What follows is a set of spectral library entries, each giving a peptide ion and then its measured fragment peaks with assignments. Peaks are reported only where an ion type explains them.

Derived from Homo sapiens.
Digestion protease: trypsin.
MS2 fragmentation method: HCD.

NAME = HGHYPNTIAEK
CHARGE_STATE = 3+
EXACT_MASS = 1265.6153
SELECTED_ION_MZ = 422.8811
Product m/z | relative abundance | annotation
:--- | :--- | :---
102.056 | 1707 | immonium E
110.072 | 10000 | immonium H
129.103 | 6758 | y1-18
130.087 | 2439 | y1-17
136.076 | 5205 | immonium Y
147.113 | 3552 | y1
195.089 | 1760 | b2
258.144 | 1514 | y2-18
314.137 | 4182 | b3-18
332.147 | 2264 | b3
347.194 | 1510 | y3
395.174 | 1156 | b7-18(2+)
404.176 | 1050 | b7(2+)
495.208 | 1814 | b4
675.365 | 1477 | y6
How sure: confident, 99%

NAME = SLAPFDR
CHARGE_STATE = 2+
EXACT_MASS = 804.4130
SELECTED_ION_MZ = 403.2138
Product m/z | relative abundance | annotation
:--- | :--- | :---
60.045 | 717 | a1
70.066 | 5278 | immonium P
86.097 | 9756 | immonium L/I
88.040 | 570 | immonium D
112.087 | 649 | immonium R-17
120.081 | 3955 | immonium F
158.093 | 513 | y1-17
173.129 | 10000 | a2
175.120 | 4270 | y1
201.124 | 5493 | b2
267.638 | 2693 | y4(2+)
437.215 | 836 | y3
534.269 | 3174 | y4
605.307 | 2306 | y5
How sure: fairly confident, 95%

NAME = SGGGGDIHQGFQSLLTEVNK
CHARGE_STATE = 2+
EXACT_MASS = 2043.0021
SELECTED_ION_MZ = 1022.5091
Product m/z | relative abundance | annotation
:--- | :--- | :---
147.113 | 2200 | y1
231.098 | 1831 | TE internal
244.129 | 2200 | y2-17
261.156 | 10000 | y2
360.225 | 5290 | y3
413.142 | 1952 | b6-18
431.151 | 3348 | b6
489.268 | 3394 | y4
516.240 | 1560 | a7
544.235 | 1646 | b7
590.315 | 5865 | y5
605.767 | 1750 | b13-18(2+)
614.772 | 1173 | b13(2+)
653.302 | 3178 | a8
662.307 | 1594 | b14-18(2+)
663.288 | 1603 | b8-18
681.295 | 6646 | b8
703.400 | 3145 | y6
750.898 | 2977 | y13(2+)
769.373 | 1836 | b16-18(2+)
807.436 | 2091 | y14(2+)
809.354 | 6646 | b9
866.376 | 1510 | b10
903.516 | 2309 | y8
1014.002 | 4595 | parent-17(2+)
1141.511 | 3385 | b12
1228.536 | 1734 | b13
1235.667 | 5862 | y11
1323.605 | 1881 | b14-18
1341.623 | 2469 | b14
1346.708 | 2099 | y12-17
1363.729 | 3255 | y12
1454.702 | 3894 | b15
1500.795 | 3034 | y13
1684.797 | 2339 | b17
1783.859 | 1785 | b18
How sure: confident, 99%